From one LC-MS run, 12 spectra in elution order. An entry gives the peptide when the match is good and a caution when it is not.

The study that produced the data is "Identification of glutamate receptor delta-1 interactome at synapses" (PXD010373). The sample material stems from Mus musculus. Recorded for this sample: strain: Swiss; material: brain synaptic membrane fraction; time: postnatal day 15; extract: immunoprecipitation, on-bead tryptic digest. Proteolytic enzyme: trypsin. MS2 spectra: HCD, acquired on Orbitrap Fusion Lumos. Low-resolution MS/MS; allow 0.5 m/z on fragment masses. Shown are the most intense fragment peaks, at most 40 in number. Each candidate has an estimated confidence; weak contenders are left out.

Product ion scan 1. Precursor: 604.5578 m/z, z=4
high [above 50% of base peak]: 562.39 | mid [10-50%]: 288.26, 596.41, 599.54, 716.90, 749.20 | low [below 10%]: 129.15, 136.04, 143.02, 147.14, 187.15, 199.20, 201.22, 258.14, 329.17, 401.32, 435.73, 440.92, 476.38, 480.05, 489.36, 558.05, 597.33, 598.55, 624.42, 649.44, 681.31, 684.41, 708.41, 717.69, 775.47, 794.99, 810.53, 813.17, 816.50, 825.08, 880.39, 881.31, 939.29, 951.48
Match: GLPPSSPMVSSAHNPNKAEIPER 0.90
Mods: none | Mass error: +0.4 ppm | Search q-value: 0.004 | From protein: MAP/microtubule affinity-regulating kinase 4 (Mark4, Q8CIP4) | Location: 468-490 | Protein's organism: Mus musculus
Annotated peaks:
143.02  a2
201.22  y3++
401.32  y3
562.39  b17-H2O+++ or b17-NH3+++
716.90  y20+++
749.20  y21+++ or b8-H2O
775.47  y14++
825.08  y15++
951.48  b19++

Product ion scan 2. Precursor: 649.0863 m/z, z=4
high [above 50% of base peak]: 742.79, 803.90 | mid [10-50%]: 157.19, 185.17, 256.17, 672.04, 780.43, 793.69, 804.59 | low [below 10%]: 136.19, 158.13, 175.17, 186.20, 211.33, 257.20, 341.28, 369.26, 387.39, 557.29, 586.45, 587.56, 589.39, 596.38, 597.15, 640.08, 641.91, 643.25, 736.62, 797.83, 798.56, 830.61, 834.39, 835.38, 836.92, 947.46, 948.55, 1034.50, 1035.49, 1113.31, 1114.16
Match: AIAIPDERTPVASTHSISSATTPDR 0.90
Mods: none | Mass error: +0.7 ppm | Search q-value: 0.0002 | From protein: MAP/microtubule affinity-regulating kinase 3 (Mark3, A0A1Y7VNZ6) | Location: 581-605 | Protein's organism: Mus musculus
Annotated peaks:
157.19  a2 or y1-H2O
175.17  y1
185.17  b2
256.17  b3
341.28  a4
369.26  b4
586.45  y11++
589.39  y5
643.25  y6-NH3
672.04  y19+++ or y13-NH3++
736.62  b22+++ or y21-H2O+++
742.79  y21+++
780.43  b15++
803.90  y23+++
834.39  y8
835.38  y8 iso1
947.46  y9
948.55  y9 iso1
1034.50  y10
1035.49  y10 iso1
1113.31  y21++

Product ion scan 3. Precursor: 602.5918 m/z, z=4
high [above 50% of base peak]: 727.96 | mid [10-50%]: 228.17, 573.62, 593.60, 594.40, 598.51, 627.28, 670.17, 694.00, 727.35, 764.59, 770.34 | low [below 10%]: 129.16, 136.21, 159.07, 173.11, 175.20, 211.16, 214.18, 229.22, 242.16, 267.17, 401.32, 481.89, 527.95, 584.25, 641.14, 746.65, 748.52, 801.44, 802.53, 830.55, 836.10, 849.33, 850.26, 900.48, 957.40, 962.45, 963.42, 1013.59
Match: VQTASGQRQDLPILVAKDNVVR 0.90
Mods: none | Mass error: +1.6 ppm | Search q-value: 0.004 | From protein: Neurocan core protein (Ncan, P55066) | Location: 80-101 | Protein's organism: Mus musculus
Annotated peaks:
175.20  y1
211.16  b2-NH3
228.17  b2
401.32  y7++
598.51  prec-H2O++++
670.17  y18+++
694.00  y19+++
727.35  y20+++
770.34  y21+++
801.44  y7
802.53  y7 iso1
830.55  b16-H2O++
900.48  y8
1013.59  y9

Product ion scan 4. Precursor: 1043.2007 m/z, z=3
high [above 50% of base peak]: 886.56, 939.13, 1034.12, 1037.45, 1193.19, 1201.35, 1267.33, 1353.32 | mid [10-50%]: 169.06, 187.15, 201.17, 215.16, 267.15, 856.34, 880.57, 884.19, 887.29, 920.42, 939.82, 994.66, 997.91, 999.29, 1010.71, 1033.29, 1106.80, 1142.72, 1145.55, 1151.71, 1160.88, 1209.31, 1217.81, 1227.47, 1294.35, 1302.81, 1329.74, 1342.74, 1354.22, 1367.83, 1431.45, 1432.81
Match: HEEEAFTAFTAKPEDRLNSVPYPPLLR 0.90
Mods: none | Mass error: +0.9 ppm | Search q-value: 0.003 | From protein: Small ribosomal subunit protein mS34 (Mrps34, Q9JIK9) | Location: 145-171 | Protein's organism: Mus musculus
Annotated peaks:
201.17  y3++
267.15  b2
997.91  y26+++
1033.29  y18++
1037.45  prec-H2O+++
1142.72  y20++
1145.55  b10-H2O
1193.19  y21++
1431.45  y25++

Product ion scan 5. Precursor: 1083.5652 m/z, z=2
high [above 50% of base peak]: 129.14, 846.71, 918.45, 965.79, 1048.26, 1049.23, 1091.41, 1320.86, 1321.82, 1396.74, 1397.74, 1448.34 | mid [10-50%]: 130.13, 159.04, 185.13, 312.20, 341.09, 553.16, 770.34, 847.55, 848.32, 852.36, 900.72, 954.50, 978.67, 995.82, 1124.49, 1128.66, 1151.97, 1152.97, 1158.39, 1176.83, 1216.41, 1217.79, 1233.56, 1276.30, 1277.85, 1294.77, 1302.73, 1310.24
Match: LSLAAAAGDPFAYPGAGGLYKR 0.60
Annotated peaks:
770.34  b9
918.45  y9
1396.74  y13
1397.74  y13 iso1

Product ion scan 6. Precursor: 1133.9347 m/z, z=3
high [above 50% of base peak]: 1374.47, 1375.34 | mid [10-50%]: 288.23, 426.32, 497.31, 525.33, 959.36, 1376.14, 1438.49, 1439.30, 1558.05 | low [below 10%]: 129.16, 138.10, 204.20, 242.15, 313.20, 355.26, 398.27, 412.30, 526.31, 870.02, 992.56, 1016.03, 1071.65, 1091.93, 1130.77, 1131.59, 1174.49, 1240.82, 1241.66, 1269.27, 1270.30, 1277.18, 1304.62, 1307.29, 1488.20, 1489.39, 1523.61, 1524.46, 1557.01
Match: GALLAVKPLGPTAAFSASQIPSEREDVQYDLR 0.90
Mods: none | Mass error: -0.3 ppm | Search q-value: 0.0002 | From protein: Phosphatidylinositol 4-phosphate 5-kinase type-1 gamma (Pip5k1c, O70161) | Location: 460-491 | Protein's organism: Mus musculus
Annotated peaks:
129.16  b2
242.15  b3
288.23  y2
355.26  b4
398.27  a5
426.32  b5
497.31  a6
525.33  b6
526.31  b6 iso1
959.36  y26+++
1016.03  y28+++
1240.82  y22++
1269.27  y23++
1304.62  y10-H2O
1374.47  y25++
1438.49  y26++
1523.61  y28++
1557.01  b30++

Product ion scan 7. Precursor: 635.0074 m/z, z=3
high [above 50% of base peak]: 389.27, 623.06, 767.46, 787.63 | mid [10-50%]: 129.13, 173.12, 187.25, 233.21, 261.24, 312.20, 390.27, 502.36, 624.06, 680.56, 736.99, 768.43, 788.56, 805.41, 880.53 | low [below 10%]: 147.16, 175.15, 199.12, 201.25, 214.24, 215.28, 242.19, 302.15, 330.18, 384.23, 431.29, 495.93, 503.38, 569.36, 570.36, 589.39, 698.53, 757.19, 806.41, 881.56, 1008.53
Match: [Acetyl]-SSITIDPDVKPGEYVIK 0.90
Mods: acetylation on the N-terminus | Mass error: +0.9 ppm | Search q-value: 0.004 | From protein: FRY like transcription coactivator (Fryl, F8VQ05) | Location: 2-18 | Protein's organism: Mus musculus
Annotated peaks:
129.13  y1-H2O
147.16  y1
199.12  b2-H2O
242.19  y2-H2O
302.15  a3
312.20  b3-H2O or y8+++
330.18  b3
431.29  b4
589.39  b11-H2O++
623.06  y11++
680.56  y12++
736.99  y13++
787.63  y14++
805.41  y7
806.41  y7 iso1

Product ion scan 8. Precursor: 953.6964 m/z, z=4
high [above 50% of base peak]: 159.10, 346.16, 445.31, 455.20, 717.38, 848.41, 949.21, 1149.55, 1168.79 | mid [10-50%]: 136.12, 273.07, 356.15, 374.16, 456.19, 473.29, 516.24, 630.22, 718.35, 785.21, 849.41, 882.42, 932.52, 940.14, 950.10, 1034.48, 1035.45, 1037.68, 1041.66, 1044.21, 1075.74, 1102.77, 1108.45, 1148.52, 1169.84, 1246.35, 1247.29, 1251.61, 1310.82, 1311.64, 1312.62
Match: TGNTVATDMLSEHPLLSEPSSVSFYNWMSNAVGNR 0.90
Mods: none | Mass error: -1.4 ppm | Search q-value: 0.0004 | From protein: Bridge-like lipid transfer protein family member 1 (Bltp1, A2AAE1) | Location: 2327-2361 | Protein's organism: Mus musculus
Annotated peaks:
136.12  imm(Y)
273.07  b3
346.16  y3
356.15  b4-H2O
374.16  b4
445.31  y4
455.20  b5-H2O
473.29  b5
516.24  y5 or a6
630.22  y6
717.38  y7
718.35  y7 iso1
848.41  y8
849.41  y8 iso1
940.14  b18-H2O++
1034.48  y9
1035.45  y9 iso1
1075.74  b21-H2O++
1148.52  y10
1168.79  b23-H2O++
1311.64  y11
1312.62  y11 iso1

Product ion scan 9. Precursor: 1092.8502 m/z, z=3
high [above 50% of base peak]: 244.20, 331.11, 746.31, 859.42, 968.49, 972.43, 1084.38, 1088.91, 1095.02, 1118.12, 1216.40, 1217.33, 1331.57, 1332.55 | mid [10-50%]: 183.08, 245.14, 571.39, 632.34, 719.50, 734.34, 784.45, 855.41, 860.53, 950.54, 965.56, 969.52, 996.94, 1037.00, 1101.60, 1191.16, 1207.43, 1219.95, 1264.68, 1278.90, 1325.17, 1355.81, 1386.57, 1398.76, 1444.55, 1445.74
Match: TPGLSQSLALSSDESLDMIDDEILDDGQSPK 0.90
Mods: none | Mass error: +1.5 ppm | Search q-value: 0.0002 | From protein: Neurabin-1 (Ppp1r9a, Q7TN74) | Location: 947-977 | Protein's organism: Mus musculus
Annotated peaks:
244.20  y2
331.11  y3
746.31  y7
784.45  b8
855.41  b9
859.42  y8
860.53  y8 iso1
968.49  b10
969.52  b10 iso1
972.43  y9
1088.91  b21++
1101.60  y10
1216.40  y11
1217.33  y11 iso1
1331.57  y12
1332.55  y12 iso1
1386.57  b14
1444.55  y13
1445.74  y13 iso1

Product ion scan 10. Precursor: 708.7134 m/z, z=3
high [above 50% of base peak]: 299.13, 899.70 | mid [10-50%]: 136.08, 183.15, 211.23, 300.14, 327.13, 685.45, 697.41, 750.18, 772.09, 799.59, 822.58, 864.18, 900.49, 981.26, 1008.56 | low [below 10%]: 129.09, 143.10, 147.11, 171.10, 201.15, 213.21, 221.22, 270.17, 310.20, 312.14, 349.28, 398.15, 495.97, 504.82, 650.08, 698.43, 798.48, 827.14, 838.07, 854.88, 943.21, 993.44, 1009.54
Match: YYAEVEAGIEDLRELLLK 0.90
Mods: none | Mass error: +1.6 ppm | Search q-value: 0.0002 | From protein: Exocyst complex component 2 (Exoc2, Q9D4H1) | Location: 324-341 | Protein's organism: Mus musculus
Annotated peaks:
129.09  y1-H2O
136.08  imm(Y)
147.11  y1
299.13  a2
327.13  b2
398.15  b3
650.08  y11++
685.45  y12++
750.18  y13++
799.59  y14++
854.88  y15-H2O++
864.18  y15++
899.70  y16++
981.26  y17++

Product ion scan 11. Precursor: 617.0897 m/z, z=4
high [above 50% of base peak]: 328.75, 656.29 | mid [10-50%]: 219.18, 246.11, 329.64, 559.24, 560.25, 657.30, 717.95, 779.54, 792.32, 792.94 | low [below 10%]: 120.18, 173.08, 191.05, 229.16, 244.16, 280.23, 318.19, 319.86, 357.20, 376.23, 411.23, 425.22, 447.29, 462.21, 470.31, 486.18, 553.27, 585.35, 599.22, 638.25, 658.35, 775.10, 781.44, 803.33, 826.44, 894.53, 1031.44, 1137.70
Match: FAVELNELDPVLKDLLPPTDAR 0.99
Mods: none | Mass error: +3.4 ppm | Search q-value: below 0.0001 | From protein: Oxysterol-binding protein-related protein 6 (Osbpl6, Q8BXR9) | Location: 856-877 | Protein's organism: Mus musculus
Annotated peaks:
191.05  a2
219.18  b2
229.16  y2-NH3
246.11  y2
280.23  y5++
318.19  b3
328.75  y6++
447.29  b4
462.21  y4
559.24  y5
638.25  y6-H2O
656.29  y6
717.95  y13++
792.32  b14++
803.33  b7
1031.44  b9

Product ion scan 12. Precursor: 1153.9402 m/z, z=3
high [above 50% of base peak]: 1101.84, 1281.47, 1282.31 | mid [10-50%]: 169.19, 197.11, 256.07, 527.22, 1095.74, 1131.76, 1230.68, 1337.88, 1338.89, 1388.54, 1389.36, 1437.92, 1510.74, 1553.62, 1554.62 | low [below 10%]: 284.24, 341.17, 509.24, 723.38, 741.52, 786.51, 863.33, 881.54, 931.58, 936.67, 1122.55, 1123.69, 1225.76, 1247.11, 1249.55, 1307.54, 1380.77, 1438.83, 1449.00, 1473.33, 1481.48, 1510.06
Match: SAPVSGSVTIPVLFNESTMAQLNGELQALTEKK 0.90
Mods: none | Mass error: +0.6 ppm | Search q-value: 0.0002 | From protein: Protein FAM171A2 (Fam171a2, A2A699) | Location: 606-638 | Protein's organism: Mus musculus
Annotated peaks:
256.07  b3
786.51  b9
881.54  b10-H2O
931.58  y17++
1095.74  b12
1230.68  y11
1281.47  y23++
1337.88  y24++
1388.54  y25++
1437.92  y26++
1481.48  y27++
1510.06  y28++
1553.62  y29++